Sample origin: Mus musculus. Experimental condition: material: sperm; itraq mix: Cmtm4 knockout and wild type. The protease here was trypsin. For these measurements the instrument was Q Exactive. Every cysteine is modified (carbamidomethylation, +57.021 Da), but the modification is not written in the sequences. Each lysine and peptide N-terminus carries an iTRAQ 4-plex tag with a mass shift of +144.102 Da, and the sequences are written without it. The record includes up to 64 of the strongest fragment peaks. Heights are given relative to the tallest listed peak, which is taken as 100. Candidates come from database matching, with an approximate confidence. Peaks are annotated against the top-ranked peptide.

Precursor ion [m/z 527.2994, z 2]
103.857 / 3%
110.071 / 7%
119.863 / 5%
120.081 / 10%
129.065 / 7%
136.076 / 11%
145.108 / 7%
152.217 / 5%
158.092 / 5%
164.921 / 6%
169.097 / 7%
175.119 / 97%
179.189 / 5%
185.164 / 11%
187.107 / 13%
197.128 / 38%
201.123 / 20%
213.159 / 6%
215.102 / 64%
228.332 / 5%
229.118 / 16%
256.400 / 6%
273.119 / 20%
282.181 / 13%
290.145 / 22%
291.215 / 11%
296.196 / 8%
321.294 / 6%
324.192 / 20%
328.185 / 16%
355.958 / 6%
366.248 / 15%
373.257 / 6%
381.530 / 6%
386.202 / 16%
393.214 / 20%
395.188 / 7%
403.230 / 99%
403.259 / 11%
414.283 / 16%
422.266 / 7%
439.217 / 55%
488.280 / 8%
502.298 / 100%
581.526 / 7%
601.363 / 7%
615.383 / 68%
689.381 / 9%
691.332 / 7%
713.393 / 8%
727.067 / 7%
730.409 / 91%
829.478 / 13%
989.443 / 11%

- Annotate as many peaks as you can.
  175.119	y1+ +R
373.257	y3+ +VV
502.298	y4+ +E
615.383	y5+ +L
439.217	b2+ +MY
158.092	y1-NH3+
328.185	int EVV
136.076	imm(Y)
145.108	cleaved tag

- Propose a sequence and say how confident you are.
  MYLEVVR (good)

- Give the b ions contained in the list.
  b2.

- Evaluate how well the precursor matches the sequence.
  The mass error is +3.0 ppm, as the calculated m/z is 527.2978.

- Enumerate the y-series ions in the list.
  y1, y3, y4 and y5.

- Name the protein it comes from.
  E3 UFM1-protein ligase 1 (Ufl1, Q8CCJ3), residues 512 to 518.